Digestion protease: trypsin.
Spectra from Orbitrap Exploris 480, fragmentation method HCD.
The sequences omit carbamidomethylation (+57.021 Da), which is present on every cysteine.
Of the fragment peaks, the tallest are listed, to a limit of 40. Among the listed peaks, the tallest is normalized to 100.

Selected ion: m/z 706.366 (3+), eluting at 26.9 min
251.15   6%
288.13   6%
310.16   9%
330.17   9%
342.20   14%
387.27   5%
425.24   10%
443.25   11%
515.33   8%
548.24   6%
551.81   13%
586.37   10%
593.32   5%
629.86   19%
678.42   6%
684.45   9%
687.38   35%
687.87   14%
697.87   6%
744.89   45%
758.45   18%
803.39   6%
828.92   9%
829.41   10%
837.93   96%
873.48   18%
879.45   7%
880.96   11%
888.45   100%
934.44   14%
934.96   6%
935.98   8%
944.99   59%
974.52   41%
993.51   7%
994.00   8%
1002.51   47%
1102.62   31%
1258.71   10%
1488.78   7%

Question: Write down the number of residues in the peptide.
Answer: Its length is 19 residues.

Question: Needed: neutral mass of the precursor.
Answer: That works out to 2116.076 Da: (m/z − 1.00728) × 3.

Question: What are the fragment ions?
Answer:
387.27,y3
515.33,y4
586.37,y5
758.45,y7
873.48,y8
974.52,y9
1102.62,y10
551.81,y10++
1258.71,y12
629.86,y12++
1488.78,y14
744.89,y14++
837.93,y15++
888.45,y16++
944.99,y17++
1002.51,y18++
342.20,b3
443.25,b4
828.92,y15-H2O++
829.41,y15-NH3++
879.45,y16-H2O++
935.98,y17-H2O++
993.51,y18-H2O++
994.00,y18-NH3++
425.24,b4-H2O
288.13,int TW
330.17,int DLT

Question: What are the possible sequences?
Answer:
1) LDLTWDDGVKTDATAQVLR: 0.99